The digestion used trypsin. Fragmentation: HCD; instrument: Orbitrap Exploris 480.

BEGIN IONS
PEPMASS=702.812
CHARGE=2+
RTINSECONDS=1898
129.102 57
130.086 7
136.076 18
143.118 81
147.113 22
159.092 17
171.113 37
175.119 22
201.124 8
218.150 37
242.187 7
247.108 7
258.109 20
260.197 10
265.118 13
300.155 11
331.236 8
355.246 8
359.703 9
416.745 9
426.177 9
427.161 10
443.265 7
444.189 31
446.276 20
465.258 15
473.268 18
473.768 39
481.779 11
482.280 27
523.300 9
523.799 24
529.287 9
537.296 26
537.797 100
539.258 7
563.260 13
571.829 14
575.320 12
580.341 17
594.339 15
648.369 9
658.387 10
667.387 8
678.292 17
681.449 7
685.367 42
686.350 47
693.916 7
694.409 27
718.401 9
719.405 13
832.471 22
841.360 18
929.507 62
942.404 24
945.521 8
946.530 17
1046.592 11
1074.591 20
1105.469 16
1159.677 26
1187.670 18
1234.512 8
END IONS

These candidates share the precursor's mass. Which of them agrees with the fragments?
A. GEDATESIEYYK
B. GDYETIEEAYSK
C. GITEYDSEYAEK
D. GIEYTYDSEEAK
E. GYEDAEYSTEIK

D, i.e. GIEYTYDSEEAK. Per candidate, the matched b and y ions number 1 for A, 1 for B, 4 for C, 9 for D and 2 for E.

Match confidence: 0.99
Labelled peaks:
mz,ion
143.118,a(2)
129.102,y(1)-H2O
218.150,y(2)
171.113,b(2)
942.404,y(8)
147.113,y(1)
841.360,y(7)
136.076,Imm-Y
678.292,y(6)
1105.469,y(9)
300.155,b(3)
1234.512,y(10)
201.124,y(2)-NH3
130.086,y(1)-NH3